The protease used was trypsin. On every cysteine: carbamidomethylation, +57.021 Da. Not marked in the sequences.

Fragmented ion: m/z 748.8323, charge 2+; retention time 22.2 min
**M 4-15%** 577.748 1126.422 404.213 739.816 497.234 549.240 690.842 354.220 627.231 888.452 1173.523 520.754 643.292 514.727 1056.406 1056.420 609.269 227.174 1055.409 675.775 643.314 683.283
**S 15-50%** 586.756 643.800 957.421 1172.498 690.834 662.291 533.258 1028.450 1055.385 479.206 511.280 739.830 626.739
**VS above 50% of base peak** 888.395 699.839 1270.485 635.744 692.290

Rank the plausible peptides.
  ILGSAS(+79.97)PEEEQEK, very high, 99%

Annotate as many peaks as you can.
{"b2": 227.174, "y3": 404.213, "y8-H3PO4 2+": 479.206, "b6-H3PO4": 511.280, "y9-H3PO4 2+": 514.727, "y4": 533.258, "y11-H3PO4 2+": 586.756, "b6": 609.269, "y11-H2O 2+": 626.739, "y11-NH3 2+": 627.231, "y11 2+": 635.744, "y12-H3PO4 2+": 643.292, "y5": 662.291, "y12-H2O 2+": 683.283, "y12 2+": 692.290, "precursor-H3PO4 2+": 699.839, "precursor-H2O 2+": 739.830, "y7": 888.395, "y8-H3PO4": 957.421, "y9-H3PO4": 1028.450, "y8": 1055.385, "y9": 1126.422, "y11-H3PO4": 1172.498, "y11": 1270.485}